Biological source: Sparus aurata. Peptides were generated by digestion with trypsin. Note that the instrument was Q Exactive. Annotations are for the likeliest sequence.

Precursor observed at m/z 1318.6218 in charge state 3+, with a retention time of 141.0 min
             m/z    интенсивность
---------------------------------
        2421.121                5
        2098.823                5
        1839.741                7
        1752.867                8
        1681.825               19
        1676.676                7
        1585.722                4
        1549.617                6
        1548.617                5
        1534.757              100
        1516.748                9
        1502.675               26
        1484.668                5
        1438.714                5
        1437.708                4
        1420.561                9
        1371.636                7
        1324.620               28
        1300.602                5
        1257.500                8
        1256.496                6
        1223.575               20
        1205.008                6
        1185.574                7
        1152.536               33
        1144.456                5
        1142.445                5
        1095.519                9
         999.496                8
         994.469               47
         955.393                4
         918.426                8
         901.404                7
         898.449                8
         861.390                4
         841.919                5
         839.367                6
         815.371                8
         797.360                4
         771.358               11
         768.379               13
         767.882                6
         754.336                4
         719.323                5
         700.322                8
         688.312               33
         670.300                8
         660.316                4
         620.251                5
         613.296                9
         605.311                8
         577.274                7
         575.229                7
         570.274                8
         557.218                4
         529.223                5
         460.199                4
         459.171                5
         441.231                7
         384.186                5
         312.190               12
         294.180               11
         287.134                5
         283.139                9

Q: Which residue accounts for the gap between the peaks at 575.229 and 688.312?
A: Gap 113.083: leucine or isoleucine (L/I), residue mass 113.084.

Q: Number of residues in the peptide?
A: Length: 36 residues.

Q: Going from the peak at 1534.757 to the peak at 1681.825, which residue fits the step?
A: It works out to 147.068, which fits phenylalanine (F) (residue mass 147.068).

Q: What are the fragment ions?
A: y14 = 1534.757, y8 = 994.469, b6 = 688.312, y10 = 1152.536, y12 = 1324.620, b13 = 1502.675, y11 = 1223.575, y15 = 1681.825, y6 = 768.379, internal PLT = 312.190, internal PLT-H2O = 294.180, y9 = 1095.519, y14-H2O = 1516.748, internal PLTWD = 613.296, internal PAN = 283.139, b8 = 898.449, y16 = 1752.867, b9 = 999.496, y5 = 605.311, b6-H2O = 670.300, b10 = 1185.574, b5 = 575.229, b12 = 1371.636, y14 2+ = 767.882, internal PANT = 384.186, b11 = 1300.602, internal PEYTE = 620.251, internal PEYTEV = 719.323, b13-H2O = 1484.668, y13 iso1 = 1438.714, internal DDDI = 459.171, internal ANT = 287.134, b4 = 460.199, b5-H2O = 557.218, y13 = 1437.708, a6 = 660.316

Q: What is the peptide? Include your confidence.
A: TKDDDIPLTWDAMPANTTSQAFPITAGTPEYTEVEK
Probability: 99%

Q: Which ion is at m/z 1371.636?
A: The ion observed at m/z 1371.636 is b12. It represents the first 12 residues (TKDDDIPLTWDA), charge 1+.

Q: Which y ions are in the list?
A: y5, y6, y8, y9, y10, y11, y12, y13, y14, y15 and y16.

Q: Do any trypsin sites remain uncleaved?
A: The chain stayed uncut after K2, which makes 1.

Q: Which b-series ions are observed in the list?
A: b4, b5, b6, b8, b9, b10, b11, b12 and b13.